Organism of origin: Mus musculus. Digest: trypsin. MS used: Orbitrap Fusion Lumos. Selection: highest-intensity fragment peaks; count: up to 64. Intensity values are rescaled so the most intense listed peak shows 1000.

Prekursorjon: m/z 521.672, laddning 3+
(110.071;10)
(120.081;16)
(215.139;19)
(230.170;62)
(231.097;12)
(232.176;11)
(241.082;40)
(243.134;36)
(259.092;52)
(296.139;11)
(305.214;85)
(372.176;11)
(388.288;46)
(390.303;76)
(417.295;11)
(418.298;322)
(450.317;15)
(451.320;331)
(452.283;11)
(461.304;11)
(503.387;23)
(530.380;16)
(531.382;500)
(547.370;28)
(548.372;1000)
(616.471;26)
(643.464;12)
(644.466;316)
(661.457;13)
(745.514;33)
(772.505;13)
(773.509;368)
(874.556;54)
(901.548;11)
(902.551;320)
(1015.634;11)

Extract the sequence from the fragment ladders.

The neutral mass calculated from the precursor m/z 521.672 and charge 3+ is 1561.994 Da.

y ions: C-terminus first, starting mass water plus a proton (19.018):
y1 451.320: +432.302 = K(+304.21)
y2 548.372: +97.052 = P
y3 661.457: +113.085 = L/I
From the final y ion to the whole peptide (MH+): 901.54 = a gap, not read here

We read the b series from the N-terminus, starting from a proton (1.007):
b1 418.298: +417.291 = L/I with the terminal +304.21
b2 531.382: +113.084 = L/I
b3 644.466: +113.084 = L/I
b4 773.509: +129.043 = E
b5 902.551: +129.042 = E
b6 1015.634: +113.083 = L/I
Last b ion to whole peptide (MH+, less water): 529.36 = a gap (could be K(+304.21) + P, in either order)

Peptide: [TMTpro]-IIIEELPK[TMTpro] | calculated mass: 1561.994 Da. The steps do not tell L from I, so the letters chosen there are not shown by the ladders.

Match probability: 0.99
Ions assigned:
internal IE-CO: 215.139
internal EE-CO: 231.097
internal EE-H2O: 241.082
internal IE: 243.134
internal EE: 259.092
whole tag: 305.214
internal IEE: 372.176
a1: 390.303
b1: 418.298
y1: 451.320
a2: 503.387
b2: 531.382
y2: 548.372
a3: 616.471
b3: 644.466
y3: 661.457
a4: 745.514
b4: 773.509
a5: 874.556
b5: 902.551
b6: 1015.634